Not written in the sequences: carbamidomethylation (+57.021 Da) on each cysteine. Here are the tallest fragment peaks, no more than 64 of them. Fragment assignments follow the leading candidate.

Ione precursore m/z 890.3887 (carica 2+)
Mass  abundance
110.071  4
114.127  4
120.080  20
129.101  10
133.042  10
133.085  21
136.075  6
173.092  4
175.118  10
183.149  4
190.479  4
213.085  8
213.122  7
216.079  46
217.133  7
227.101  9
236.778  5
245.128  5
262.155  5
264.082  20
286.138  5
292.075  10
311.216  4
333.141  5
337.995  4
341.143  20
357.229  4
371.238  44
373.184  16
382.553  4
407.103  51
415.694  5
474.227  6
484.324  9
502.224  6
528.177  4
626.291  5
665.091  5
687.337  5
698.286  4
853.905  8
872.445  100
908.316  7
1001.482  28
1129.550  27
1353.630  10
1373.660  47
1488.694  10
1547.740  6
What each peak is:
175.12  y1
371.24  y3
484.32  y4
872.45  y7
1001.48  y8
1129.55  y9
1373.66  y11
687.34  y11^2
1488.69  y12
292.08  b2
407.10  b3
908.32  b7
133.04  a1
264.08  a2
213.09  int(DP)
217.13  int(PF-CO)
227.10  int(EP)
245.13  int(PF)
373.18  int(PFQ)
502.22  int(PFQE)
120.08  F immonium
Proposed peptide: CMDPFQEPCMLPVR (confident)
Modifications: only the fixed ones; Calculated mass: 1778.7612 Da; Intensity explained: 67%; Organism: Homo sapiens; Observed mass: 1778.763 Da; Residues the ladder does not order: C1-M2, P4-F5, P8-M10, P12-V13

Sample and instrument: Organism of origin: Homo sapiens. Sample details: material: seminal plasma. Proteins were subjected to digestion with trypsin. The data were collected using HCD fragmentation.